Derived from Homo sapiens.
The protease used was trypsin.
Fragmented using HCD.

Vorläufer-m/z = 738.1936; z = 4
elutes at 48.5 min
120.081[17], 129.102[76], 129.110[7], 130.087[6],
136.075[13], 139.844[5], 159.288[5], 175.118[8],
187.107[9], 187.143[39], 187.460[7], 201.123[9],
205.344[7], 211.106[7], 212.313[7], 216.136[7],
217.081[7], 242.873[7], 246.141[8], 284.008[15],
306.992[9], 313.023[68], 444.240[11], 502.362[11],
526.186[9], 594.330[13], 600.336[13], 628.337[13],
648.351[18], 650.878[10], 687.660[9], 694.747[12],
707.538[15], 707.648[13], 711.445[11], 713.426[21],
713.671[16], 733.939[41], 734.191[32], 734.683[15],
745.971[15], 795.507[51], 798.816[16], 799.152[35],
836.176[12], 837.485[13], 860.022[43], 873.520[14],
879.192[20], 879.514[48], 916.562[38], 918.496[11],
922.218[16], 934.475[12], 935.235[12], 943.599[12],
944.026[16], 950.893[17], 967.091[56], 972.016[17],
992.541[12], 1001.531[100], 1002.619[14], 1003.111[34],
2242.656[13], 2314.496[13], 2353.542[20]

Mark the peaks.
600.336 y6, 713.426 y7, 745.971 y14 2+, 795.507 y15 2+, 860.022 y16 2+, 916.562 y17 2+, 967.091 y18 2+, 1002.619 y19 2+, 711.445 y20 3+, 836.176 y23 3+, 879.192 y24 3+, 950.893 y26 3+, 187.107 b2, 444.240 b4, 935.235 b26 3+, 129.102 y1-H2O, 130.087 y1-NH3, 733.939 precursor-NH3 4+, 120.081 imm. F, 734.191 precursor-NH3 4+ 13C

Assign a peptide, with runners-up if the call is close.
VSKEIFNKATLEVILRPKIGLPGVAEK (high, 99%)

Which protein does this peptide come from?
Exosome complex component RRP46 (EXOSC5, Q9NQT4), residues 66 to 92.

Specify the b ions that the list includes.
b2, b4 and b26.

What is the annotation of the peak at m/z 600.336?
Assignment for m/z 600.336: y6, i.e. the last 6 residues (PGVAEK), charge 1+.

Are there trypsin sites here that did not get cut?
3, on the C-terminal side of K3, K8 and K18.